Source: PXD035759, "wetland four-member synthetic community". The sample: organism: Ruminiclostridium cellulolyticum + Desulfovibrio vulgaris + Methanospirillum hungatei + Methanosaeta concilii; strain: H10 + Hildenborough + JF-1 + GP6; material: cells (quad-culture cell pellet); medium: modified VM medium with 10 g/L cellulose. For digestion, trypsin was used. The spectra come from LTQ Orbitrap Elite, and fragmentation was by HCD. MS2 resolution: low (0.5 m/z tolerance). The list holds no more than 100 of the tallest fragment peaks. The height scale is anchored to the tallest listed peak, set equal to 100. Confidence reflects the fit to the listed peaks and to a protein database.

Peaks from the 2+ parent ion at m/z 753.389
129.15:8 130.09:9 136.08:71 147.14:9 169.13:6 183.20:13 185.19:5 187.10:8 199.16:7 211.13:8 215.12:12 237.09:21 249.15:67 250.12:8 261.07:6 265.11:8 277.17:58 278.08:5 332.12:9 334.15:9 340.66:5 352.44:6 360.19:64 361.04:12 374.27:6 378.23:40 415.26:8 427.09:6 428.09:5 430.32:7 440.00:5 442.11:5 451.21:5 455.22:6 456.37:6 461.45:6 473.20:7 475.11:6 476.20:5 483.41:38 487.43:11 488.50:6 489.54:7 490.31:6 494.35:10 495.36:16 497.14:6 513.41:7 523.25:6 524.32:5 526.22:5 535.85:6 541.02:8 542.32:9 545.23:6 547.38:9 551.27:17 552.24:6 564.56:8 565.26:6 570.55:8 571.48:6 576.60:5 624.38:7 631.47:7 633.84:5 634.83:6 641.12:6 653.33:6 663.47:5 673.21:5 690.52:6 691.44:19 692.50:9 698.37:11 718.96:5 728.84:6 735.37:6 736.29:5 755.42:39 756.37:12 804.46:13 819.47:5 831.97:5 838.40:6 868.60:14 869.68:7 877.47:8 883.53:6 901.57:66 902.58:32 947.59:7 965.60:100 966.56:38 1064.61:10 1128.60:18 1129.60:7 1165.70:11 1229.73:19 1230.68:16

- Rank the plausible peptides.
  * YLTYPLGFGSM[Oxidation]LK (99%)

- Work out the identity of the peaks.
  129.15 (y1-H2O), 130.09 (y1-NH3), 147.14 (y1), 249.15 (a2), 277.17 (b2), 360.19 (b3-H2O), 361.04 (b3-H2O M+1), 378.23 (b3), 483.41 (y9++), 494.35 (y4), 523.25 (b4-H2O), 551.27 (y5), 552.24 (y5 M+1), 698.37 (y6), 755.42 (y7), 756.37 (y7 M+1), 868.60 (y8), 869.68 (y8 M+1), 947.59 (y9-H2O), 965.60 (y9), 966.56 (y9 M+1), 1128.60 (y10), 1129.60 (y10 M+1), 1229.73 (y11), 1230.68 (y11 M+1)